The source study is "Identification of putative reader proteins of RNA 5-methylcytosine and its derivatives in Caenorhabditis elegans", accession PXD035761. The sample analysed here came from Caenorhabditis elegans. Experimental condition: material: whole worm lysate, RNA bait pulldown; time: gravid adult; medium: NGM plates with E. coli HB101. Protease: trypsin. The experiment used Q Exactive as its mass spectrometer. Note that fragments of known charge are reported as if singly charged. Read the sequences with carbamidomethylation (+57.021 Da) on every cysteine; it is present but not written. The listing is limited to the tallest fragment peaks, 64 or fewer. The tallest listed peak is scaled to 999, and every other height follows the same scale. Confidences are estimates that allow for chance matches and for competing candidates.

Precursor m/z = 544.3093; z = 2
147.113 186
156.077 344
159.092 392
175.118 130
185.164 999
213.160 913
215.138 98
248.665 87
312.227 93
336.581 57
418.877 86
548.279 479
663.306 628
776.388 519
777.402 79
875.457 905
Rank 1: IVVIDSANTR - almost certain
Mods: none
Calculated mass: 1086.6033 Da
Precursor error: +0.7 ppm
Intensity explained: 78%
Cleavages seen: 5 of 9
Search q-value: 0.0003
From protein: Lipase_3 domain-containing protein (CELE_W06B4.1, Q23196)
Taxon: Caenorhabditis elegans
Precursor neutral mass: 1086.604 Da
Peak labels: 175.118 is y1, 548.279 is y5, 663.306 is y6, 776.388 is y7, 875.457 is y8, 213.160 is b2, 312.227 is b3, 185.164 is a2